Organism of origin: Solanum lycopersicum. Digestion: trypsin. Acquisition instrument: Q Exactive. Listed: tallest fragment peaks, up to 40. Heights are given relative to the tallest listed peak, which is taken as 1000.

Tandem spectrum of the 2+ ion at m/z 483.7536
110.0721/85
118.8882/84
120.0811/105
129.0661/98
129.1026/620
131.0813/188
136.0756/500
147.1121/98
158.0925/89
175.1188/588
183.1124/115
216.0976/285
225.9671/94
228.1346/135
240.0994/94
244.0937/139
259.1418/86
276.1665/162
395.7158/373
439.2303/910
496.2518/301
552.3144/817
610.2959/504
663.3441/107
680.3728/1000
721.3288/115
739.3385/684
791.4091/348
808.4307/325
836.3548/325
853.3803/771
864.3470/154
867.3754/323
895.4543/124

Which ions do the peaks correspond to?
* 175.1188 = y1
* 276.1665 = y2
* 439.2303 = y3
* 552.3144 = y4
* 680.3728 = y5
* 808.4307 = y6
* 895.4543 = y7
* 158.0925 = y1-NH3
* 663.3441 = y5-NH3
* 791.4091 = y6-NH3
* 395.7158 = y6-H2O 2+
* 131.0813 = a2
* 259.1418 = a3
* 216.0976 = int. SQ
* 136.0756 = imm Y

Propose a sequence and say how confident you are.
ASQQIYTR
How sure: 99%